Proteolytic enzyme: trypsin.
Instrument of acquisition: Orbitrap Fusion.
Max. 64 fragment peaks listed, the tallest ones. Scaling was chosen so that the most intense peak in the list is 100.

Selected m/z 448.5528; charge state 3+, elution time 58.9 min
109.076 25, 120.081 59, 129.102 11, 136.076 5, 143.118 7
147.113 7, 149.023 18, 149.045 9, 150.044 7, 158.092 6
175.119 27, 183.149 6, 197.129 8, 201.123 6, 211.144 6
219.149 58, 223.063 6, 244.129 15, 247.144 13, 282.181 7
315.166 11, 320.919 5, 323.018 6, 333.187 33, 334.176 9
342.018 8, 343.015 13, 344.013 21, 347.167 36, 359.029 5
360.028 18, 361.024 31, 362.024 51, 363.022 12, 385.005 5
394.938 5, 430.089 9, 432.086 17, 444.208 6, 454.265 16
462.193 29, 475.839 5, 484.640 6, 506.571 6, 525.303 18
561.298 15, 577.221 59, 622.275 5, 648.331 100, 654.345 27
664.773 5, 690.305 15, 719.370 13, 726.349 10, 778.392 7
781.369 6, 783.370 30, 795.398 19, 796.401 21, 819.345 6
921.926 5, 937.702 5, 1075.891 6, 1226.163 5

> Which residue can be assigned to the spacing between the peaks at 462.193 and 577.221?
The match is aspartate (D): gap 115.028, residue mass 115.027.

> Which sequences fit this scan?
KDPLAEIDDGDR
Probability: 0.99

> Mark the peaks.
  175.119 y1
  347.167 y3
  462.193 y4
  577.221 y5
  690.305 y6
  819.345 y7
  244.129 b2
  454.265 b4
  525.303 b5
  654.345 b6
  158.092 y1-NH3
  282.181 int(PLA)

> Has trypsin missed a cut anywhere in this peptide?
1 (after K1).

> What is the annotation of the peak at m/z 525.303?
mz=525.303; ion=b5; description=the first 5 residues (KDPLA), charge 1+

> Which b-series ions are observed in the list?
b2, b4, b5 and b6.

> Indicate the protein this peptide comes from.
Magnesium-chelatase subunit ChlI, chloroplastic (CHLI, Q94FT3), residues 394 to 405 (shared; other genes: 1).